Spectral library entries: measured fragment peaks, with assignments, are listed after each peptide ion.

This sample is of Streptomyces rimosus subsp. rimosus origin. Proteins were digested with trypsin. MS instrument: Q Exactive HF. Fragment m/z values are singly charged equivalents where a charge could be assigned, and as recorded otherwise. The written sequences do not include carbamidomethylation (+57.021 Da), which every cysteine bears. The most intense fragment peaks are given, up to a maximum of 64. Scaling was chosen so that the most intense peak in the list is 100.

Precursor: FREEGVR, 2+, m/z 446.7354
67.050 [2]
70.066 [10]
72.082 [9] [V immonium]
74.060 [1]
84.045 [2] [E-H2O immonium]
84.082 [4]
86.097 [9]
89.071 [1]
91.058 [3]
101.072 [3]
110.072 [6]
112.087 [5] [R-NH3 immonium]
113.071 [2]
115.087 [3]
116.071 [3]
120.081 [13] [F immonium]
129.103 [5]
130.086 [1]
145.098 [2]
147.113 [3]
157.097 [1]
158.093 [8] [y1-NH3]
159.076 [1]
167.055 [2]
173.092 [1]
175.119 [36] [y1]
185.165 [1]
190.098 [2]
200.103 [1]
207.124 [1]
229.129 [2]
244.166 [3]
245.127 [1]
254.150 [2]
257.160 [1] [y2-NH3]
271.177 [3]
273.120 [3] [b4-NH3++]
287.151 [5] [b2-NH3]
304.178 [1] [b2]
331.211 [3] [y3]
333.183 [1]
340.192 [1]
343.210 [1]
359.029 [3]
360.027 [10]
373.202 [1] [y6++]
428.267 [4]
429.254 [4]
437.728 [2] [prec-H2O++]
460.253 [4] [y4]
562.261 [2] [b4]
589.295 [9] [y5]
619.285 [6] [b5]
657.388 [1]
679.370 [1]
690.359 [5] [a6]
718.349 [5] [b6]
728.367 [7] [y6-NH3]
875.449 [6]
892.466 [100] [prec]
Confidence: secure, 99%

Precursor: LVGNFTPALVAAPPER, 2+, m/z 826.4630
120.081 [9] [F immonium]
129.103 [4]
136.076 [11]
144.077 [4]
155.082 [5]
172.072 [26]
175.120 [10] [y1]
183.150 [9]
185.166 [17] [a2]
211.145 [5]
213.161 [9] [b2]
226.119 [4]
254.151 [4]
257.162 [12]
267.147 [4]
268.129 [6]
282.182 [8] [internal PAL]
284.126 [4]
285.157 [76]
319.141 [6] [internal GNF]
339.204 [4] [internal VAAP]
365.184 [4]
385.152 [5]
414.200 [4]
436.223 [4]
456.208 [4]
481.241 [6] [y4-NH3]
486.271 [4]
498.273 [27] [y4]
507.260 [5]
516.236 [4]
569.309 [10] [y5]
597.310 [4]
615.315 [4] [b6-NH3]
620.348 [5]
640.346 [15] [y6]
698.335 [4]
739.411 [11] [y7]
749.388 [5]
750.432 [12]
769.375 [6]
840.412 [6]
852.502 [5] [y8]
884.433 [4]
923.537 [4] [y9]
951.449 [14]
960.567 [6]
961.567 [12]
1020.587 [100] [y10]
1040.479 [4]
1047.516 [4]
1050.515 [6]
1077.608 [5]
1107.535 [11]
1121.636 [27] [y11]
1133.618 [4]
1186.580 [5]
1204.592 [93]
1263.593 [5]
1266.593 [8]
1268.638 [12]
1367.655 [21]
1439.769 [10] [y14]
1440.731 [9]
Confidence: secure, 99%